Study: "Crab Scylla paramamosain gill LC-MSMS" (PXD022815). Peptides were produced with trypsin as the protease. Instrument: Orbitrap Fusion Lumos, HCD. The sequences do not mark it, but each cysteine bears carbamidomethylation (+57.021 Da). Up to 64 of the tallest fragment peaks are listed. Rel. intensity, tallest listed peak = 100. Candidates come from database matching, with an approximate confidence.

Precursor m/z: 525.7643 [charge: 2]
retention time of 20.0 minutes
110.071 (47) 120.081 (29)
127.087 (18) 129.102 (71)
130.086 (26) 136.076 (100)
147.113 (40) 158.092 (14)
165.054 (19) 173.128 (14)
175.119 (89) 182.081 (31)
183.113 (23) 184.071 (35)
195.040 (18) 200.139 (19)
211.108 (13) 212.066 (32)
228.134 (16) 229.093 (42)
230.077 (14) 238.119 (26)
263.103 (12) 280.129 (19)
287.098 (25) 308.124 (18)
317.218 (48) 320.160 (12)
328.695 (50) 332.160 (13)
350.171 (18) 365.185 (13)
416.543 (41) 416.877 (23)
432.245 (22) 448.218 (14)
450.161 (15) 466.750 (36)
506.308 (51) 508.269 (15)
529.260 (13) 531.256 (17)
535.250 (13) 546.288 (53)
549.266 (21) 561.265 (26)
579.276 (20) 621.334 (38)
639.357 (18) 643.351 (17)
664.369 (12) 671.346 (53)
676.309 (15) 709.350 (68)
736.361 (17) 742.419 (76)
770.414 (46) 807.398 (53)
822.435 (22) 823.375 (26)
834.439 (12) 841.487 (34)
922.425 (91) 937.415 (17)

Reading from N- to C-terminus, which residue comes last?
Residue: lysine (K).

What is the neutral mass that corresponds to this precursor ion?
1049.514 Da, from (m/z − 1.00728) × 2.

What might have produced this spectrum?
1. NNLYNDGIK [99%]

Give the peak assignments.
[(147.113, "y1"), (317.218, "y3"), (432.245, "y4"), (546.288, "y5"), (709.350, "y6"), (822.435, "y7"), (229.093, "b2"), (129.102, "y1-H2O"), (130.086, "y1-NH3"), (529.260, "y5-NH3"), (212.066, "b2-NH3"), (287.098, "internal-NDG"), (450.161, "internal-YNDG"), (136.076, "immonium Y")]

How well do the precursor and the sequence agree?
The mass error is -0.1 ppm, as the calculated m/z is 525.7644.

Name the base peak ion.
m/z 136.076 corresponds to immonium Y, i.e. the immonium ion of tyrosine.

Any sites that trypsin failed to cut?
The peptide contains none.

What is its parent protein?
C-type lectin (SpCTL, A0A181C4W2), residues 192 to 200; it is shared, with other genes numbering 1.